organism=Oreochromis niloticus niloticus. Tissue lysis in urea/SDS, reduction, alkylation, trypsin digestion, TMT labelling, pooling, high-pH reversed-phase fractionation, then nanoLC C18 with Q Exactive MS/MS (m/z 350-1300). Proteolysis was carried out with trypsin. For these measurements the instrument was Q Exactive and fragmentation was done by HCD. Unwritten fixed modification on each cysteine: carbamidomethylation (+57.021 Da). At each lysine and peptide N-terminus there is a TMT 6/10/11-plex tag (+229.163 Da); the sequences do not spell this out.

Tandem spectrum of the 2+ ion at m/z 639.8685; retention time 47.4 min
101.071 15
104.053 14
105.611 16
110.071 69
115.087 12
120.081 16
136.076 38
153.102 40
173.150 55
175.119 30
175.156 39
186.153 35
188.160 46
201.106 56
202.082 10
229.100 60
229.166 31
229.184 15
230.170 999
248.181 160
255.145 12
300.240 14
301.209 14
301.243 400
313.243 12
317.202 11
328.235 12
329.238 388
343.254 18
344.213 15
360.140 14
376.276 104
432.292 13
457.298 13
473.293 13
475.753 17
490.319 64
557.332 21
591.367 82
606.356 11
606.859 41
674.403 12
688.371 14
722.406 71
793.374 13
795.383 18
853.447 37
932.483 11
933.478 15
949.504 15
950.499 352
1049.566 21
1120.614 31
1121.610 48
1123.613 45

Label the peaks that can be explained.
376.276 y(1) +K, 490.319 y(2) +N, 591.367 y(3) +T, 722.406 y(4) +M, 853.447 y(5) +M, 950.499 y(6) +P, 475.753 y(6)^2, 329.238 b(1) +V, 557.332 b(3) +PM, 688.371 b(4) +M, 473.293 y(2)-17, 932.483 y(6)-18, 933.478 y(6)-17, 301.243 a(1), 201.106 internal-PM-28, 229.100 internal-PM, 360.140 internal-PMM, 104.053 M immonium, 230.170 tag ion

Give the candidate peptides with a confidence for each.
VPMMTNK
Est. probability: 99%

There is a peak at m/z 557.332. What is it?
At m/z 557.332: b(3), corresponding to the first 3 residues (VPM), charge 1+.